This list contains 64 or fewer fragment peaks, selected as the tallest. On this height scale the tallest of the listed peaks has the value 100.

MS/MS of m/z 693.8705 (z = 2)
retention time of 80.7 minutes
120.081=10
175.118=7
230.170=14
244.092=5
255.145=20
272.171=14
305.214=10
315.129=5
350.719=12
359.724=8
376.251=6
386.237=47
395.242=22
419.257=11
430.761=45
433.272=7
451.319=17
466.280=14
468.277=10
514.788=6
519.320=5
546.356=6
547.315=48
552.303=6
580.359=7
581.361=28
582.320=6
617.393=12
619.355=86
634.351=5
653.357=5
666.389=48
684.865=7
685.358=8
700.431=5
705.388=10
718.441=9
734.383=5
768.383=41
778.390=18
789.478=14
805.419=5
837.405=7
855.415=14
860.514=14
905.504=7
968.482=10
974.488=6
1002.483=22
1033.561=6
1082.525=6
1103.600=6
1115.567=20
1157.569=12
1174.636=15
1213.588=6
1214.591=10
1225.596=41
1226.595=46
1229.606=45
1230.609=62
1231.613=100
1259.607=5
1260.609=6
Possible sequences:
1. (tmtpro)-NYADSFLPR - very high
Modifications: a TMTpro tag on the N-terminus
Calculated mass: 1385.7264 Da
Error: +0.0 ppm
Matched intensity: 27%
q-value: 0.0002
Taxon: Homo sapiens
Precursor neutral mass: 1385.726 Da
Order taken from the database: none
What each peak is: y1 175.118 | y2 272.171 | y5 619.355 | y6 734.383 | y7 805.419 | y8 968.482 | b1 419.257 | b2 582.320 | b3 653.357 | b4 768.383 | b5 855.415 | b6 1002.483 | b7 1115.567 | y2-NH3 255.145 | b5-H2O 837.405 | a6 974.488 | precursor-H2O 2+ 684.865 | precursor-NH3 2+ 685.358 | F immonium 120.081 | whole tag 305.214

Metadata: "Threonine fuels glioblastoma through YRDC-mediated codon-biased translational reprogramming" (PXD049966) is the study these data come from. Sample from Homo sapiens. Experimental condition: strain: GSC456; material: glioblastoma stem cells; health: glioblastoma; fraction: 04. The digesting enzyme was trypsin. The mass spectrometer used was Orbitrap Fusion Lumos, with HCD as the fragmentation method.